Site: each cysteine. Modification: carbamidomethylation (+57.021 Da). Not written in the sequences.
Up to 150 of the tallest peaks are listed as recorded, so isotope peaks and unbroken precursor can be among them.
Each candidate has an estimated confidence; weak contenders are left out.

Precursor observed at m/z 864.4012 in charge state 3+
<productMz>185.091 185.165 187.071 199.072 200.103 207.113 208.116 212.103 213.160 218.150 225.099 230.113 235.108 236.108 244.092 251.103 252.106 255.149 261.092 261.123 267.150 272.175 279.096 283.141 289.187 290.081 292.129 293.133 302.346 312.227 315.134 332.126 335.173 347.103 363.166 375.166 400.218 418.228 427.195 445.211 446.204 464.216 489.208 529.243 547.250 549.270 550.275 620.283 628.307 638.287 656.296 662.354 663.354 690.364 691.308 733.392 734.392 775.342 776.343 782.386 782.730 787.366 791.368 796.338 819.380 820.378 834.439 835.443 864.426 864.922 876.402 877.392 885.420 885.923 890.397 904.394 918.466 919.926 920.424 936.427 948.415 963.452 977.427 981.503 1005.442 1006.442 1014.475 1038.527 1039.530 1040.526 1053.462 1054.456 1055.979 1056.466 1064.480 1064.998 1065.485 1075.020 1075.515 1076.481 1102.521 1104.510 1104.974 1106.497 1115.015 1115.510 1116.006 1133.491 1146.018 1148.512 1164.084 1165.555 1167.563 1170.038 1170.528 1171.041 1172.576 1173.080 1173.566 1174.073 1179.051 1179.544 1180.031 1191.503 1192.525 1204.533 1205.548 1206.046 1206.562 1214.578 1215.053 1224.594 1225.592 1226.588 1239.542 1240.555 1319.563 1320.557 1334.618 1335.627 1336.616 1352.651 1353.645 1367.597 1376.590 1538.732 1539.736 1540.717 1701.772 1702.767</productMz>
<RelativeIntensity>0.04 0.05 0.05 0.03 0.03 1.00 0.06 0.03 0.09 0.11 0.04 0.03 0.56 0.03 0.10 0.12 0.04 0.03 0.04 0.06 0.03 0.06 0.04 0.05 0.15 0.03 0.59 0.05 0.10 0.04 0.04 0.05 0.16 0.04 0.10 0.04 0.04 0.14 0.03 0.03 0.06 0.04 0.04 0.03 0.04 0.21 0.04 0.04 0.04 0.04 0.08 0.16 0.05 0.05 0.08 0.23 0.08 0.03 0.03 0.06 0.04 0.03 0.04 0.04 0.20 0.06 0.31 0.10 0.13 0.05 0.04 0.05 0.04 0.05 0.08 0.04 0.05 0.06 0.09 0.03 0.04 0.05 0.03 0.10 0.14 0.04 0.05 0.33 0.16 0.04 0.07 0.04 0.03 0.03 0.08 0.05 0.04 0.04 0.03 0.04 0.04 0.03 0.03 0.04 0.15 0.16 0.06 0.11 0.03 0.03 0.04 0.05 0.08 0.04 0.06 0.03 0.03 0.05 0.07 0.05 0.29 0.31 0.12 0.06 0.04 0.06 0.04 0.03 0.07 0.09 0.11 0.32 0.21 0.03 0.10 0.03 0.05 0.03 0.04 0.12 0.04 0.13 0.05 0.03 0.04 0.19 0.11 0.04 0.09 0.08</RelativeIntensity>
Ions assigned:
m/z 218.150: y2 +AK
m/z 289.187: y3 +A
m/z 418.228: y4 +E
m/z 549.270: y5 +M
m/z 662.354: y6 +L
m/z 733.392: y7 +A
m/z 834.439: y8 +T
m/z 981.503: y9 +F
m/z 1038.527: y10 +G
m/z 1167.563: y11 +E
m/z 1224.594: y12 +G
m/z 1352.651: y13 +Q
m/z 1538.732: y14 +W
m/z 919.926: y16++ +HY
m/z 963.452: y17++ +S
m/z 1115.015: y20++ +TTT
m/z 1179.051: y22++ +GA
m/z 235.108: b2 +YA
m/z 292.129: b3 +G
m/z 363.166: b4 +A
m/z 464.216: b5 +T
m/z 890.397: b9
m/z 1053.462: b10 +Y
m/z 1239.542: b11 +W
m/z 1367.597: b12 +Q
m/z 400.218: y4-H2O
m/z 1335.627: y13-NH3
m/z 1055.979: y19-NH3++
m/z 1106.497: y20-NH3++
m/z 1170.038: y22-H2O++
m/z 446.204: b5-H2O
m/z 547.250: b6-H2O
m/z 207.113: a2
m/z 335.173: a4
m/z 187.071: int GE
m/z 200.103: int AGA
m/z 212.103: int GAT-H2O
m/z 225.099: int SH
m/z 230.113: int GAT
m/z 244.092: int GEG
m/z 261.092: int ME
m/z 332.126: int MEA
m/z 427.195: int TTSH
m/z 445.211: int ALME
m/z 489.208: int TSHY
m/z 208.116: a2 isotope
m/z 236.108: b2 isotope
m/z 293.133: b3 isotope
m/z 550.275: y5 isotope
m/z 663.354: y6 isotope
m/z 734.392: y7 isotope
m/z 835.443: y8 isotope
m/z 920.424: y16++ isotope
m/z 1039.530: y10 isotope
m/z 1040.526: y10 2nd isotope
m/z 1054.456: b10 isotope
m/z 1115.510: y20++ isotope
m/z 1116.006: y20++ 2nd isotope
m/z 1179.544: y22++ isotope
m/z 1225.592: y12 isotope
m/z 1226.588: y12 2nd isotope
m/z 1240.555: b11 isotope
m/z 1353.645: y13 isotope
m/z 1539.736: y14 isotope
Candidate: YAGATTTSHYWQGEGFTALMEAAK - 99%
Modified residues: none
Chemical formula: C116H167N29O37S
Calculated mass: 2590.1798 Da
Precursor error: +0.7 ppm
Matched intensity: 64%
Bond coverage: 20 of 23
Precursor neutral mass: 2590.182 Da
Order not fixed by the main ion series: Y1-A2, A23-K24

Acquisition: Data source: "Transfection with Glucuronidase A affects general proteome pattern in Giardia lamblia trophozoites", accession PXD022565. The biological material was derived from Giardia duodenalis assemblage B. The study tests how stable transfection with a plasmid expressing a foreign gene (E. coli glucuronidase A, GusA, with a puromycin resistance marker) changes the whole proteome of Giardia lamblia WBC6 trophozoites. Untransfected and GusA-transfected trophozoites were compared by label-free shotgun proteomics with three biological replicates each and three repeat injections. The sample: strain: WBC6; material: trophozoites; genotype: wild type (untransfected); medium: modified TYI-S-33. Proteins were proteolysed with trypsin. Spectra from Q Exactive HF, fragmentation method HCD.